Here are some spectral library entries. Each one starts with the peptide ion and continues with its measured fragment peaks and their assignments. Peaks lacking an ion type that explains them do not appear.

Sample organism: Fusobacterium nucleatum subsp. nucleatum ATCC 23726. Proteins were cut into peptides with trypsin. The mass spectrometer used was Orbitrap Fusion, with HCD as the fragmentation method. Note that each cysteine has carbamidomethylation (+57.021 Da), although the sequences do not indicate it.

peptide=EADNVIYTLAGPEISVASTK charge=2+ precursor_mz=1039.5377
[173.128,29%] = internal-IS-CO | [186.123,10%] = internal-NV-CO |
[201.123,36%] = internal-IS | [214.118,12%] = internal-NV |
[227.103,19%] = internal-PE | [230.077,35%] = internal-DN |
[284.124,26%] = internal-GPE | [298.103,14%] = b3-H2O |
[301.114,14%] = internal-ADN | [327.203,10%] = internal-NVI |
[329.146,24%] = internal-DNV | [335.192,19%] = y3 |
[340.187,18%] = internal-PEI | [355.161,17%] = internal-AGPE |
[397.208,17%] = internal-GPEI | [400.183,22%] = internal-ADNV |
[406.230,38%] = y4 | [412.147,25%] = b4-H2O |
[413.130,10%] = b4-NH3 | [430.157,27%] = b4 |
[501.231,23%] = a5 | [505.299,26%] = y5 |
[511.215,59%] = b5-H2O | [512.201,30%] = b5-NH3 |
[529.226,73%] = b5 | [592.331,56%] = y6 |
[624.301,10%] = b6-H2O | [625.286,11%] = b6-NH3 |
[642.310,14%] = b6 | [705.414,20%] = y7 |
[931.511,38%] = y9 | [988.532,100%] = y10 |
[1059.569,73%] = y11 | [1172.652,31%] = y12 |
[1273.701,36%] = y13 | [1436.764,50%] = y14 |
[1549.851,23%] = y15
How sure: 99%

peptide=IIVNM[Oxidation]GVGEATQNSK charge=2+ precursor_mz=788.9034
[147.113,13%] = y1 | [199.181,87%] = a2 |
[214.119,14%] = internal-VN | [227.176,72%] = b2 |
[234.145,13%] = y2 | [262.086,19%] = internal-NM[Oxidation] |
[304.133,10%] = internal-M[Oxidation]GV | [319.108,10%] = internal-NM[Oxidation]G |
[331.162,9%] = y3-NH3 | [348.188,26%] = y3 |
[361.155,12%] = internal-VNM[Oxidation] | [418.177,12%] = internal-VNM[Oxidation]G |
[440.288,8%] = b4 | [459.221,15%] = y4-NH3 |
[476.248,18%] = y4 | [570.294,8%] = b5-NH3 |
[577.295,30%] = y5 | [648.333,33%] = y6 |
[777.376,12%] = y7 | [816.387,13%] = y8-H2O |
[817.375,11%] = y8-NH3 | [834.397,100%] = y8 |
[933.466,18%] = y9 | [990.486,50%] = y10 |
[1073.525,13%] = y11-CH4SO | [1137.522,9%] = y11 |
[1187.567,18%] = y12-CH4SO | [1251.565,10%] = y12 |
[1286.635,13%] = y13-CH4SO | [1350.631,8%] = y13
How sure: 99%

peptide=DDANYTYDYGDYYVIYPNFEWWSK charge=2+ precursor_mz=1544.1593
[159.092,13%] = immonium W | [231.061,24%] = b2 |
[234.145,22%] = y2 | [302.099,19%] = b3 |
[336.120,17%] = internal-DYG | [359.172,25%] = internal-PNF |
[380.146,14%] = internal-TYD | [416.142,23%] = b4 |
[420.225,36%] = y3 | [488.215,54%] = internal-PNFE |
[499.182,17%] = internal-YDYG | [579.206,30%] = b5 |
[606.305,47%] = y4 | [662.249,16%] = b6-H2O |
[663.232,13%] = b6-NH3 | [674.295,27%] = internal-PNFEW |
[680.253,10%] = b6 | [735.350,27%] = y5 |
[860.375,20%] = internal-PNFEWW | [882.416,25%] = y6 |
[996.460,10%] = y7 | [1093.511,100%] = y8 |
[1256.575,53%] = y9 | [1369.658,15%] = y10 |
[1468.726,11%] = y11
How sure: 99%

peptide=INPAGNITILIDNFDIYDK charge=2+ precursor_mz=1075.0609
[200.139,37%] = a2 | [226.119,45%] = internal-PAG |
[228.134,99%] = b2 | [262.140,32%] = y2 |
[285.156,24%] = internal-GNI | [325.187,25%] = b3 |
[328.224,24%] = internal-ITI | [340.162,100%] = internal-NPAG |
[342.203,30%] = internal-LID | [343.162,95%] = internal-IDN |
[425.203,61%] = y3 | [425.249,34%] = a5 |
[436.220,36%] = b5-NH3 | [453.246,50%] = b5 |
[456.246,38%] = internal-LIDN | [538.287,41%] = y4 |
[653.314,35%] = y5 | [868.458,38%] = y15-H2O++ |
[914.425,32%] = y7 | [1029.453,34%] = y8 |
[1142.533,61%] = y9 | [1255.622,47%] = y10 |
[1469.758,34%] = y12
How sure: 99%

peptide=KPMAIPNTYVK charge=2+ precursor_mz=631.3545
[129.102,100%] = y1-H2O | [130.086,25%] = y1-NH3 |
[136.076,46%] = immonium Y | [147.113,51%] = y1 |
[226.155,17%] = b2 | [246.182,18%] = y2 |
[295.141,12%] = internal-PNT-H2O | [300.138,42%] = internal-PMA |
[313.152,22%] = internal-PNT | [339.186,11%] = b3-H2O |
[413.223,14%] = internal-PMAI | [476.215,21%] = internal-PNTY |
[541.318,27%] = b5 | [575.284,13%] = internal-PNTYV |
[721.390,97%] = y6 | [834.474,10%] = y7 |
[835.459,9%] = b8-H2O | [853.462,17%] = b8 |
[905.512,17%] = y8 | [1036.553,16%] = y9 |
[1133.604,19%] = y10
How sure: 99%

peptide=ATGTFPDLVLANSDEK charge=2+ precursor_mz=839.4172
[145.097,18%] = a2 | [147.113,30%] = y1 |
[159.076,26%] = internal-TG | [173.092,48%] = b2 |
[212.103,32%] = b3-H2O | [213.087,51%] = internal-PD |
[221.129,23%] = internal-TF-CO | [231.113,18%] = internal-TF-H2O |
[242.114,49%] = internal-TGT-H2O | [249.124,18%] = internal-TF |
[258.145,31%] = y2-H2O | [260.124,16%] = internal-TGT |
[276.156,33%] = y2 | [313.151,78%] = b4-H2O |
[326.172,88%] = internal-PDL | [331.162,35%] = b4 |
[425.240,47%] = internal-PDLV | [460.219,36%] = b5-H2O |
[478.216,32%] = y4 | [538.324,22%] = internal-PDLVL |
[592.258,61%] = y5 | [609.362,18%] = internal-PDLVLA |
[663.296,100%] = y6 | [776.378,90%] = y7 |
[875.446,39%] = y8 | [988.540,35%] = y9 |
[1103.559,33%] = y10 | [1183.591,21%] = b12-NH3 |
[1347.682,24%] = y12
How sure: 99%